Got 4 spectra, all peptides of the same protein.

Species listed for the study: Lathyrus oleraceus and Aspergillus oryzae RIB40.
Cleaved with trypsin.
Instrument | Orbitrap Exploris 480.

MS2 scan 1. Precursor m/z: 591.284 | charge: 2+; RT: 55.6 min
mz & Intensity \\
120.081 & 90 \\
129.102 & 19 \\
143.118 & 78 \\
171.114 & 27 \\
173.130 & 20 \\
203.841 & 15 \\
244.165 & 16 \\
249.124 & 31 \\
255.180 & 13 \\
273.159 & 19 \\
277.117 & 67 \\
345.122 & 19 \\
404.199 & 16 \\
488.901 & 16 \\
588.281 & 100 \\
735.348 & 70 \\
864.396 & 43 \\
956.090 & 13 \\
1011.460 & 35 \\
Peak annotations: y2 +PK = 244.165, y3 +C[Carbamidomethyl] = 404.199, y5 +PS = 588.281, y6 +F = 735.348, y7 +E = 864.396, y8 +F = 1011.460, b2 +AV = 171.114, y1-H2O = 129.102, a2 = 143.118, FE-CO internal = 249.124, FE internal = 277.117, PSC[Carbamidomethyl] internal = 345.122, imm(F) = 120.081
Rank 1: AVFEFPSC[Carbamidomethyl]PK [0.99]

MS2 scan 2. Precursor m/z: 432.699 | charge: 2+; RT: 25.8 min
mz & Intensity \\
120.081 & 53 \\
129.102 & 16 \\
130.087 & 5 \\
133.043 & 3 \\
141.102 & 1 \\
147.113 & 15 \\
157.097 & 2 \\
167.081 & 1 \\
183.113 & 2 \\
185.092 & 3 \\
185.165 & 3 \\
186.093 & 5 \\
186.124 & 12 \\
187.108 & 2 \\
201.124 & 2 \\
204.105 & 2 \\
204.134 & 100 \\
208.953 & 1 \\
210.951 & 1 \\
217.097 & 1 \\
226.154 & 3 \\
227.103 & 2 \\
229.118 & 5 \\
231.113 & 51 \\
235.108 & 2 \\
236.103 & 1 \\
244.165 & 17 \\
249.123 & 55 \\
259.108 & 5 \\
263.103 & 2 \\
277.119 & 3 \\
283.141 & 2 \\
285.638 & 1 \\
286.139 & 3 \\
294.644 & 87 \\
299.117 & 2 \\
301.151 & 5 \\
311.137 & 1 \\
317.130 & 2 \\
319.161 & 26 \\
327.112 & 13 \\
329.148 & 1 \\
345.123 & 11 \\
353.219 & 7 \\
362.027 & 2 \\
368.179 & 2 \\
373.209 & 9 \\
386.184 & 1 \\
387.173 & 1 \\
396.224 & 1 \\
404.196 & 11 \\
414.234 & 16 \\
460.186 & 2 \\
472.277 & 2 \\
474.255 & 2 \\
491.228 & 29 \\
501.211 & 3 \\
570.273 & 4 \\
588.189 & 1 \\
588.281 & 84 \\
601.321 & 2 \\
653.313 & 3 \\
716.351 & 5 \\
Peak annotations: y1 +K = 147.113, y2 +P = 244.165, y3 +C[Carbamidomethyl] = 404.196, y4 +S = 491.228, y5 +P = 588.281, y5^2+ = 294.644, y6^2+ +F = 368.179, b2 +EF = 277.119, y1-H2O = 129.102, y1-NH3 = 130.087, y2-H2O = 226.154, y3-H2O = 386.184, y3-NH3 = 387.173, y5-H2O = 570.273, y5-H2O^2+ = 285.638, b2-H2O = 259.108, a2 = 249.123, PS-CO internal = 157.097, PS-H2O internal = 167.081, PS internal = 185.092, PSC[Carbamidomethyl]-H2O internal = 327.112, PSC[Carbamidomethyl] internal = 345.123, imm(F) = 120.081, imm(C(cam)) = 133.043
Rank 1: EFPSC[Carbamidomethyl]PK [0.99]

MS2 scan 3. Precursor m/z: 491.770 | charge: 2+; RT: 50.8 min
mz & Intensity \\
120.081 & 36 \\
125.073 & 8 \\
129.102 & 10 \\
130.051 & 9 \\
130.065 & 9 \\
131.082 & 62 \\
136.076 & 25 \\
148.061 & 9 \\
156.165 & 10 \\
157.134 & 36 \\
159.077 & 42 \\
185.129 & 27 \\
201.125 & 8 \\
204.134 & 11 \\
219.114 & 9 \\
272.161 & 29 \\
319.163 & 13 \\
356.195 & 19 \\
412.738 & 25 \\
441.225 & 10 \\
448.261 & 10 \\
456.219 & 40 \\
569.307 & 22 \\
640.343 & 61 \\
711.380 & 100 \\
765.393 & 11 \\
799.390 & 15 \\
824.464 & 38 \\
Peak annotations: y2 +GK = 204.134, y3 +D = 319.163, y4 +H = 456.219, y5 +I = 569.307, y6 +A = 640.343, y7 +A = 711.380, y7^2+ = 356.195, y8 +L = 824.464, y8^2+ = 412.738, y9^2+ +A = 448.261, b2 +SA = 159.077, b3 +L = 272.161, y1-H2O = 129.102, a2 = 131.082, AL-CO internal = 157.134, AL internal = 185.129
Rank 1: SALAAIHDGK [0.99]

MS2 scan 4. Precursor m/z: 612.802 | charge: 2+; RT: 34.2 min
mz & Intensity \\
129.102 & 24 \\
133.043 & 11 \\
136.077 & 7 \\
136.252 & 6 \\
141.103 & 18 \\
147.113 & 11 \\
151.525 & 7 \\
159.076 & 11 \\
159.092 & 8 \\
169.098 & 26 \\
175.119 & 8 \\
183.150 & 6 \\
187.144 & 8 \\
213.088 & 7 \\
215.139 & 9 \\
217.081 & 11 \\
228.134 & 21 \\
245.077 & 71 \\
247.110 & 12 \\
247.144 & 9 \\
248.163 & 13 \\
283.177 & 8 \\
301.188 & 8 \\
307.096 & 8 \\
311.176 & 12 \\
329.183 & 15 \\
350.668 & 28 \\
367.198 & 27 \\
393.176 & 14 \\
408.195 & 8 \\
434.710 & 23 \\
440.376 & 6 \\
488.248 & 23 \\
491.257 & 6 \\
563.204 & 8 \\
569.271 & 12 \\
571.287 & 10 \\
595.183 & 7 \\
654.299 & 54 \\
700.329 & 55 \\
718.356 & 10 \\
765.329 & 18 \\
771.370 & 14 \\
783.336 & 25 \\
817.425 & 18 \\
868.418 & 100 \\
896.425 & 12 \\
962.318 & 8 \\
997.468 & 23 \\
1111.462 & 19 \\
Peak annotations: y1 +K = 147.113, y5 = 654.299, y6 +E = 783.336, y7 +I = 896.425, y8 +T = 997.468, b2 +IN = 228.134, b3 +T = 329.183, y1-H2O = 129.102, y6-H2O = 765.329, b3-H2O = 311.176, a3 = 301.188, imm(C(cam)) = 133.043, imm(Y) = 136.077
Rank 1: INTIEPSC[Carbamidomethyl]YK [0.99]

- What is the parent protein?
  Ribonuclease T2 (rntB, P10281, Aspergillus oryzae).

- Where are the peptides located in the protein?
  AVFEFPSCPK (15-24), EFPSCPK (18-24), INTIEPSCYK (136-145), SALAAIHDGK (193-202).

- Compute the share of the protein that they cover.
  In residues: 30 of 276, or 11%.